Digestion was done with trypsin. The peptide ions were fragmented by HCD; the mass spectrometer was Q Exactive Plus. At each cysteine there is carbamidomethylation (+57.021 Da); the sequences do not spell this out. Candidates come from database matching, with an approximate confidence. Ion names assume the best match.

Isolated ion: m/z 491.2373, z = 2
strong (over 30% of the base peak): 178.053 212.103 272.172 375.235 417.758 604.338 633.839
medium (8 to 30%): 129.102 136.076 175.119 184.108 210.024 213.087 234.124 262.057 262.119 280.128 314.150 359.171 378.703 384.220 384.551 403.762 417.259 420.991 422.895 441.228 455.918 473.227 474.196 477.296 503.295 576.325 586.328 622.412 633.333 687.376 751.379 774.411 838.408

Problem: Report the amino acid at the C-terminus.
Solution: Arginine (R)

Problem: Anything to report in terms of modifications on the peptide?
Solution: Yes, the peptide carries acetylation on the N-terminus and oxidation on M3.

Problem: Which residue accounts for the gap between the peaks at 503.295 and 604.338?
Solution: For a gap of 101.043, the match is threonine (T), with residue mass 101.048.

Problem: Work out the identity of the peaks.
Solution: y1 175.12, b2-H2O 213.09, y3 375.24, y4 503.30, y5-H2O 586.33, y5 604.34, y6-CH4SO 687.38, y6 751.38, y7-CH4SO 774.41, y7 838.41

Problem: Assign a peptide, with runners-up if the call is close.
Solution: (ac)-TSM(ox)TQSLR (high)

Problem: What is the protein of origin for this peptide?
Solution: Acyl-coenzyme A thioesterase 13 (ACOT13, Q9NPJ3), residues 2 to 9.

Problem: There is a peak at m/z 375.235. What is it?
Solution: The m/z 375.235 peak is y3, meaning the last 3 residues (SLR), charge 1+.